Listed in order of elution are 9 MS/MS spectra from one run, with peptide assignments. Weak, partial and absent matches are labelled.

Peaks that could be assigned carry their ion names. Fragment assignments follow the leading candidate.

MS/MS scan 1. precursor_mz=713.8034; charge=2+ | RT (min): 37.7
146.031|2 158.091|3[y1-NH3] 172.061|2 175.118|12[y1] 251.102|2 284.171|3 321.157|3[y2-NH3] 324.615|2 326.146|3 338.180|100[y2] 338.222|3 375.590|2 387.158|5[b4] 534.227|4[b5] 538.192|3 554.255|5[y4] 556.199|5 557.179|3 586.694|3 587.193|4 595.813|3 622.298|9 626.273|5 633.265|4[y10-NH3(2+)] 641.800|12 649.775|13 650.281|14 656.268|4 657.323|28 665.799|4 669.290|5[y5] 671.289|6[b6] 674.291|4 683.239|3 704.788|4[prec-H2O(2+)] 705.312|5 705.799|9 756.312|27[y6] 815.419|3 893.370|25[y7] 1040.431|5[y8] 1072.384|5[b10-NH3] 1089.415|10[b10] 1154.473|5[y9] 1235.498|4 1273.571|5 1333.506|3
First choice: SGQNFHSDTDYR (confidence 0.99)
Molecular formula: C59H83N19O23
Precursor error: +0.9 ppm
Bond coverage: 8 of 11
Specificity: one end was not made by the enzyme

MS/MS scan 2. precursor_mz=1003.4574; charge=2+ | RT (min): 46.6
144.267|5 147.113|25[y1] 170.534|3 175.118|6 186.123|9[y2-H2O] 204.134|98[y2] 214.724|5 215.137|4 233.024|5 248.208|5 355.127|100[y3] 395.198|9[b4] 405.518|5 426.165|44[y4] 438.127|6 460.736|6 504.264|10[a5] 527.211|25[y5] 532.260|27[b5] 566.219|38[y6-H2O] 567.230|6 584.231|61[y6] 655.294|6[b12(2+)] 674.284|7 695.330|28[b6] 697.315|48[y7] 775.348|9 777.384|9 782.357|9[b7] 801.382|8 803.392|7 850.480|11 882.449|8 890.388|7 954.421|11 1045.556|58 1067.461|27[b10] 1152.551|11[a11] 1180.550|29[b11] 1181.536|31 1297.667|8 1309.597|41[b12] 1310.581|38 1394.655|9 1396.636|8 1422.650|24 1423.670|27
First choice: TGVHHYSGNNIELGTAC[Trioxidation]GK (confidence 0.90)
Molecular formula: C82H128N26O31S
Precursor error: +2.1 ppm
Bond coverage: 13 of 18

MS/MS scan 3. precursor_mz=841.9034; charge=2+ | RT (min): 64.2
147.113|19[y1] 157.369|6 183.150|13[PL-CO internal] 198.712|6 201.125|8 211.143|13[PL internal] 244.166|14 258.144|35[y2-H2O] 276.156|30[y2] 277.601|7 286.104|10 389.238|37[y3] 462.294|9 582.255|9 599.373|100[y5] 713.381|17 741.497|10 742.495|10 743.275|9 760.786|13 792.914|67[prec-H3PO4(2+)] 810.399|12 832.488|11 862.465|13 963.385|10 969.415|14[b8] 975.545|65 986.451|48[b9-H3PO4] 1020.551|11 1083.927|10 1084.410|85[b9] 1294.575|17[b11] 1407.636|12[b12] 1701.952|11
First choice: SRS[Phospho]TTELNDPLIEK (confidence 0.25); SRSTT[Phospho]ELNDPLIEK (confidence 0.20); SRST[Phospho]TELNDPLIEK (confidence 0.20); S[Phospho]RSTTELNDPLIEK (confidence 0.15)
Too few site-determining ions to place the modification firmly.

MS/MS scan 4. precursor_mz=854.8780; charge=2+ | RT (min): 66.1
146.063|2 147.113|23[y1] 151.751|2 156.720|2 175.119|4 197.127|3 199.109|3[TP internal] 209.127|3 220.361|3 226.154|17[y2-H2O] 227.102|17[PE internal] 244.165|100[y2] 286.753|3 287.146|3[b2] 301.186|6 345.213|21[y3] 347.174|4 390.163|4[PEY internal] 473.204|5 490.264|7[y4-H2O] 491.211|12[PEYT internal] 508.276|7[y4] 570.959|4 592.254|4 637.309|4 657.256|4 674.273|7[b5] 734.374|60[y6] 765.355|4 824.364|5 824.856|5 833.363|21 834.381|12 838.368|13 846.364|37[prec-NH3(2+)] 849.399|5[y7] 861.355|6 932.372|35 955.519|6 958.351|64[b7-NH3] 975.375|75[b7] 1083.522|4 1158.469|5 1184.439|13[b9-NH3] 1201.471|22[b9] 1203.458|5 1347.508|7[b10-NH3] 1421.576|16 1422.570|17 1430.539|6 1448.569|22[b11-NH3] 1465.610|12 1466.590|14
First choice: [Carbamyl]-SREEEWDPEYTPK (confidence 0.70)

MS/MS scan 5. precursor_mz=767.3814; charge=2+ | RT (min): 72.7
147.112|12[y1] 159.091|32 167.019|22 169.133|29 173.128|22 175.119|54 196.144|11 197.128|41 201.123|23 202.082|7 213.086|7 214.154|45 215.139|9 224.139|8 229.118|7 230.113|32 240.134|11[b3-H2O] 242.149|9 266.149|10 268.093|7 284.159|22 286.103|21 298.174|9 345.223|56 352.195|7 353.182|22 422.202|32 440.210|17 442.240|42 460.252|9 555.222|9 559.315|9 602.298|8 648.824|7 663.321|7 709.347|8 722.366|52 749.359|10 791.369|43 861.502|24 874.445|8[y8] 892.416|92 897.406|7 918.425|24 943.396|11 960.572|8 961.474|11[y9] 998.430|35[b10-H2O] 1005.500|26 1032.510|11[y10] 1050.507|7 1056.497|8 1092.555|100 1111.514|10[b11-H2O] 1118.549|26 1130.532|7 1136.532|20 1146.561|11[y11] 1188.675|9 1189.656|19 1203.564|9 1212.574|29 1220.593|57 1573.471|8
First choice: ASVENASLEDLAEGK as its M+1 isotope (confidence 0.55)

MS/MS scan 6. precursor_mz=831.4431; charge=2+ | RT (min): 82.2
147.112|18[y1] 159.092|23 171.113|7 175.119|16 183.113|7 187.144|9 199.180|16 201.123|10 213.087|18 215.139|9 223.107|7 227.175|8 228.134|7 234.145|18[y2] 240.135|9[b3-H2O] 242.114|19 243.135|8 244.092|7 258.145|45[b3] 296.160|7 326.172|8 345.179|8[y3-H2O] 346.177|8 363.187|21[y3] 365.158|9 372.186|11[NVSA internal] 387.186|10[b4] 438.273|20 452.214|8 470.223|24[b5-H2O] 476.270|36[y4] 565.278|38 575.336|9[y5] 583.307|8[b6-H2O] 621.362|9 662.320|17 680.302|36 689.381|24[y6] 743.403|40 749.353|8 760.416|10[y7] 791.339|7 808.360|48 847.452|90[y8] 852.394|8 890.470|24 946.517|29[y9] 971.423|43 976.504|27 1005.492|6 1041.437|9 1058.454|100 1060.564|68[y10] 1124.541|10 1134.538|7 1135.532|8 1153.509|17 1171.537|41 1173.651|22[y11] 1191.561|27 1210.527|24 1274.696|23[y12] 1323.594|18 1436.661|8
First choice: SGLETINVSANVLESK as its M+1 isotope (confidence 0.99)
Molecular formula: C70H121N19O27
Bond coverage: 13 of 15

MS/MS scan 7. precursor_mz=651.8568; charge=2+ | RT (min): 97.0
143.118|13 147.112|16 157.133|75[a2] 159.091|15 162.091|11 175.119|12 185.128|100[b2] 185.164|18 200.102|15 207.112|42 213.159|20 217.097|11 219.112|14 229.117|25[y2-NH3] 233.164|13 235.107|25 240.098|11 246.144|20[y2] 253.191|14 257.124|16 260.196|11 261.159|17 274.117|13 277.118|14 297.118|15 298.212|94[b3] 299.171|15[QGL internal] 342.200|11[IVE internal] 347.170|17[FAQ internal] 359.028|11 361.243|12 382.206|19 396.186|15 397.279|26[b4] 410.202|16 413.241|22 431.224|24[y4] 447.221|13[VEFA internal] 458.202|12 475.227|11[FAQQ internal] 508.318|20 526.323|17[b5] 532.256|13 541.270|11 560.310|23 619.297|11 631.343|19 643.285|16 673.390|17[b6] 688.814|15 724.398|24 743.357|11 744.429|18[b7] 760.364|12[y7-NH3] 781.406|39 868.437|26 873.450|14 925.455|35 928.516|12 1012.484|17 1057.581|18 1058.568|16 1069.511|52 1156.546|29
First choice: AIIVEFAQQGLN (confidence 0.99)
Molecular formula: C59H95N15O18
Precursor error: +0.8 ppm
Bond coverage: 8 of 11
Specificity: one end was not made by the enzyme

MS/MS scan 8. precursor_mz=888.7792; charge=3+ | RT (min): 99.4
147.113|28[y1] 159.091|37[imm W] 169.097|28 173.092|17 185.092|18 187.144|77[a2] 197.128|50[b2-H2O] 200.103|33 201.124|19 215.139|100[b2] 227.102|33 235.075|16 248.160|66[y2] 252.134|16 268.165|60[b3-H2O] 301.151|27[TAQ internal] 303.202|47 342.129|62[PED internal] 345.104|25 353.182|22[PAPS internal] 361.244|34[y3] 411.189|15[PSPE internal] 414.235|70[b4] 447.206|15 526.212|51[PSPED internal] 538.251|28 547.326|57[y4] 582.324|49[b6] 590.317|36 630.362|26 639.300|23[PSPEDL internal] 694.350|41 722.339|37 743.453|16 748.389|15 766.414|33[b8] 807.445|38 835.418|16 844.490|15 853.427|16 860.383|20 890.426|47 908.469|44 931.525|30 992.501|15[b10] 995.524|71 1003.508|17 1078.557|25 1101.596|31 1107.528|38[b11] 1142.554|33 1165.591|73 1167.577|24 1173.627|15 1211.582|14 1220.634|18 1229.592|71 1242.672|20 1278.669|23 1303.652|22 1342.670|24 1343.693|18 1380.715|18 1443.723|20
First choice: LTAQPAPSPEDLALS[Phospho]M[Oxidation]GTIKWLTK (confidence 0.45); LTAQPAPSPEDLALSM[Oxidation]GT[Phospho]IKWLTK (confidence 0.25)
Too few site-determining ions to place the modification firmly.

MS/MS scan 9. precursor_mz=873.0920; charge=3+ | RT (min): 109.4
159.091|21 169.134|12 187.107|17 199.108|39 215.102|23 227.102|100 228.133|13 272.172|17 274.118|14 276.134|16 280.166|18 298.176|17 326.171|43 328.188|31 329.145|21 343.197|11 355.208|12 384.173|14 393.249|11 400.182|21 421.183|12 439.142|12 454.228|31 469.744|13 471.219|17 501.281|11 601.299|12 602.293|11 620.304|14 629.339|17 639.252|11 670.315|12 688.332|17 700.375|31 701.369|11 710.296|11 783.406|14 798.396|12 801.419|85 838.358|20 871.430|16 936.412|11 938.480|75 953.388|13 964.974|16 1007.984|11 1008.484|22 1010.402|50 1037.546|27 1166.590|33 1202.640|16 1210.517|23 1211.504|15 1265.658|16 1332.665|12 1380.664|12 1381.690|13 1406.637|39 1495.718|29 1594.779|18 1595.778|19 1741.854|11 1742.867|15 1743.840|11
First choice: no peptide assigned

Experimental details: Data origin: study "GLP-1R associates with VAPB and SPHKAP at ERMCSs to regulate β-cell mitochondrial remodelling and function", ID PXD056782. Species of origin: Rattus norvegicus. Experimental condition: material: beta cell line (insulinoma cells); extract: anti-FLAG co-immunoprecipitate, on-bead tryptic digest. Digest: trypsin. Mass spectrometer: Q Exactive. Fragmentation method: HCD.